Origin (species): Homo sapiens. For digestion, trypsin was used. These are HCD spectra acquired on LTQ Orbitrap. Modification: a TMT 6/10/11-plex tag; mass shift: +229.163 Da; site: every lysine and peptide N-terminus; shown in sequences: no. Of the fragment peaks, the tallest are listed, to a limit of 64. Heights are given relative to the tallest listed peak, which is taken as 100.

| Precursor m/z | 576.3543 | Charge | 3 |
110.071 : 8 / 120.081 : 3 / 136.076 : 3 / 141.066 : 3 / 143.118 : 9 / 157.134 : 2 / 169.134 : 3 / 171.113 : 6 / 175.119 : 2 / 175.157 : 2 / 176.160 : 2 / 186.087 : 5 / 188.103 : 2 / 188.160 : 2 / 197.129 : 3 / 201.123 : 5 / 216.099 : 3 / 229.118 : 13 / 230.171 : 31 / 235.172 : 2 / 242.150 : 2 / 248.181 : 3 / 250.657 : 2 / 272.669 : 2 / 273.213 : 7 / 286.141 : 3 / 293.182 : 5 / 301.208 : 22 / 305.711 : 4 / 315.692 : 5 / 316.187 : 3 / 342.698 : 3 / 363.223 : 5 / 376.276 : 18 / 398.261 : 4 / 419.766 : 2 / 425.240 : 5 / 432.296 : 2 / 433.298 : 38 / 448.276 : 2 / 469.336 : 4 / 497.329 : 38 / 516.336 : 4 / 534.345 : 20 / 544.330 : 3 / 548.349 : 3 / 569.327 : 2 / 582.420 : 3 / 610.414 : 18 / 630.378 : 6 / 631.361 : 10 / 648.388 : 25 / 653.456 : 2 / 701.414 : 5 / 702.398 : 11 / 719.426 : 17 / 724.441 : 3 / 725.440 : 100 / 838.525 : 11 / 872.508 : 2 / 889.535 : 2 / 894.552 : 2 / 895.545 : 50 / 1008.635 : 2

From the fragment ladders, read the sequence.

For precursor m/z 576.3543 and charge 3+: neutral mass 1726.041 Da.

In the y series, reading runs from the C-terminus and begins at water plus a proton (19.018):
y1 376.276: +357.258 = K(+229.16)
y2 433.298: +57.022 = G
y3 534.345: +101.047 = T
y4 648.388: +114.043 = N
y5 719.426: +71.038 = A
y7 889.535: +170.109 = possibly A + V, or G + L/I
MH+ exceeds the last y ion by 837.51, corresponding to residues not identified by this step

The b ions, taken from the N-terminus, build up from a proton (1.007):
b1 301.208: +300.201 = A with the terminal +229.16
b2 398.261: +97.053 = P
b3 497.329: +99.068 = V
b4 610.414: +113.085 = L/I
b5 725.440: +115.026 = D
b6 838.525: +113.085 = L/I
b7 895.545: +57.020 = G
b8 1008.635: +113.090 = L/I

APVIDIGIANTGK is the matched peptide, and its calculated mass is 1726.039 Da. Note that the steps do not separate L from I.

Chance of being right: 99%
Matched peaks: 376.276 y1, 433.298 y2, 534.345 y3, 648.388 y4, 719.426 y5, 889.535 y7, 301.208 b1, 398.261 b2, 497.329 b3, 610.414 b4, 725.440 b5, 838.525 b6, 895.545 b7, 1008.635 b8, 516.336 y3-H2O, 630.378 y4-H2O, 631.361 y4-NH3, 315.692 y4-H2O++, 316.187 y4-NH3++, 701.414 y5-H2O, 702.398 y5-NH3, 872.508 y7-NH3, 273.213 a1, 469.336 a3, 582.420 a4, 143.118 internal-IG-CO, 169.134 internal-PV-CO, 171.113 internal-IG, 186.087 internal-AN, 188.103 internal-NT-CO, 197.129 internal-PV, 201.123 internal-ID-CO, 216.099 internal-NT, 229.118 internal-ID, 242.150 internal-GIA, 286.141 internal-DIG, 425.240 internal-PVID, 230.171 tag ion